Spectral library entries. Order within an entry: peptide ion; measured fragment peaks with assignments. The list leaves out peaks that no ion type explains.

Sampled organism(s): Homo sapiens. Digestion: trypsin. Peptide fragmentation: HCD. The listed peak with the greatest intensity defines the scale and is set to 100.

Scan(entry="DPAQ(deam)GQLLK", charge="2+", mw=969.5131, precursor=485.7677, msms=[
    (101.072,9,"immonium Q"),
    (129.103,45,"y(1)-18"),
    (130.087,41,"y(1)-17"),
    (141.103,18,"internal-PA-28"),
    (147.114,60,"y(1)"),
    (169.098,15,"internal-PA"),
    (173.093,9,"internal-AQ(deam)-28"),
    (185.093,100,"a(2)"),
    (186.088,18,"internal-GQ"),
    (195.077,9,"b(2)-18"),
    (201.088,12,"internal-AQ(deam)"),
    (213.088,70,"b(2)"),
    (242.188,6,"y(2)-18"),
    (260.198,27,"y(2)"),
    (266.115,17,"b(3)-18"),
    (284.126,38,"b(3)"),
    (298.142,9,"internal-PAQ(deam)"),
    (299.173,22,"internal-GQL"),
    (315.132,13,"internal-Q(deam)GQ"),
    (373.283,16,"y(3)"),
    (386.169,6,"internal-AQ(deam)GQ"),
    (413.169,9,"b(4)"),
    (428.256,53,"y(8)(2+)"),
    (558.364,60,"y(5)"),
    (596.311,5,"internal-PAQ(deam)GQL"),
    (598.246,6,"b(6)"),
    (687.408,59,"y(6)"),
    (711.333,6,"b(7)"),
    (758.445,81,"y(7)")
])
Reliability: almost certain, 99%

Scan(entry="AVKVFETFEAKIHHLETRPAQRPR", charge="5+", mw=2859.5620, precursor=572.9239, msms=[
    (120.082,100,"immonium F"),
    (143.118,37,"a(2)"),
    (171.114,12,"b(2)"),
    (454.258,35,"y(11)(3+)"),
    (491.290,13,"y(8)(2+)"),
    (537.642,10,"y(13)(3+)"),
    (580.329,14,"y(14)(3+)"),
    (604.015,42,"y(15)(3+)"),
    (612.350,16,"y(10)(2+)"),
    (647.037,16,"y(16)(3+)"),
    (673.375,42,"b(12)-18(2+)"),
    (673.877,56,"b(12)-17(2+)"),
    (680.884,16,"y(11)(2+)"),
    (681.381,19,"y(11)(2+) iso1"),
    (696.054,30,"y(17)(3+)"),
    (724.413,12,"y(6)"),
    (729.736,15,"y(18)(3+)"),
    (749.405,35,"y(12)(2+)"),
    (772.759,12,"y(19)(3+)")
])
Reliability: almost certain, 99%

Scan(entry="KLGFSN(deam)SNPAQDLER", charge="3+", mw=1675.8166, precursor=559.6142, msms=[
    (120.082,14,"immonium F"),
    (141.102,13,"b(3)-18(2+)"),
    (158.093,2,"y(1)-17"),
    (169.098,8,"internal-PA"),
    (171.114,2,"internal-LG"),
    (175.120,32,"y(1)"),
    (184.072,6,"internal-SN-18"),
    (202.083,6,"internal-SN"),
    (235.108,2,"internal-FS"),
    (242.188,3,"b(2)"),
    (287.136,3,"y(2)-17"),
    (297.158,14,"internal-PAQ"),
    (304.163,4,"y(2)"),
    (414.716,6,"y(7)(2+)"),
    (417.248,44,"y(3)"),
    (532.275,42,"y(4)"),
    (630.331,3,"b(6)-18"),
    (642.323,21,"y(5)-18"),
    (643.308,29,"y(5)-17"),
    (648.342,13,"b(6)"),
    (660.334,100,"y(5)"),
    (717.355,9,"b(7)-18"),
    (731.368,28,"y(6)"),
    (735.374,8,"b(7)"),
    (811.400,3,"y(7)-17"),
    (828.426,31,"y(7)"),
    (831.407,7,"b(8)-18"),
    (832.388,15,"b(8)-17"),
    (849.415,54,"b(8)"),
    (1017.498,3,"b(10)")
])
Reliability: almost certain, 99%

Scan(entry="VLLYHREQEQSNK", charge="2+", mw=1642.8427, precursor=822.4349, msms=[
    (110.072,11,"immonium H"),
    (129.103,47,"y(1)-18"),
    (130.087,10,"y(1)-17"),
    (136.077,5,"immonium Y"),
    (147.114,22,"y(1)"),
    (185.166,59,"a(2)"),
    (213.161,100,"b(2)"),
    (243.146,5,"y(2)-18"),
    (244.131,10,"y(2)-17"),
    (261.157,37,"y(2)"),
    (301.131,5,"internal-YH"),
    (326.245,37,"b(3)"),
    (330.180,4,"y(3)-18"),
    (348.190,40,"y(3)"),
    (458.237,10,"y(4)-18"),
    (459.224,12,"y(4)-17"),
    (461.316,7,"a(4)"),
    (476.249,19,"y(4)"),
    (489.313,4,"b(4)"),
    (569.769,8,"y(9)-17(2+)"),
    (578.282,19,"y(9)(2+)"),
    (584.809,8,"b(9)(2+)"),
    (598.371,7,"a(5)"),
    (605.293,12,"y(5)"),
    (626.369,12,"b(5)"),
    (648.842,28,"b(10)(2+)"),
    (650.807,4,"y(10)-18(2+)"),
    (651.302,13,"y(10)-17(2+)"),
    (659.814,31,"y(10)(2+)"),
    (683.352,16,"b(11)-18(2+)"),
    (692.359,18,"b(11)(2+)"),
    (707.845,13,"y(11)-17(2+)"),
    (716.356,53,"y(11)(2+)"),
    (733.355,9,"y(6)"),
    (740.370,17,"b(12)-18(2+)"),
    (749.379,36,"b(12)(2+)"),
    (749.877,41,"b(12)(2+) iso1"),
    (764.388,8,"y(12)-17(2+)"),
    (772.898,21,"y(12)(2+)"),
    (782.475,13,"b(6)"),
    (813.427,48,"precursor-18(2+)"),
    (813.922,100,"precursor-17(2+)"),
    (862.395,9,"y(7)"),
    (883.518,5,"a(7)"),
    (911.513,10,"b(7)"),
    (1001.469,7,"y(8)-17"),
    (1011.578,5,"a(8)"),
    (1018.495,18,"y(8)"),
    (1039.575,18,"b(8)"),
    (1138.531,11,"y(9)-17"),
    (1140.628,7,"a(9)"),
    (1155.553,29,"y(9)"),
    (1168.617,32,"b(9)"),
    (1296.673,22,"b(10)"),
    (1301.604,8,"y(10)-17"),
    (1318.620,21,"y(10)"),
    (1365.687,6,"b(11)-18"),
    (1383.697,10,"b(11)"),
    (1414.666,5,"y(11)-17"),
    (1431.703,11,"y(11)"),
    (1497.742,5,"b(12)")
])
Reliability: almost certain, 99%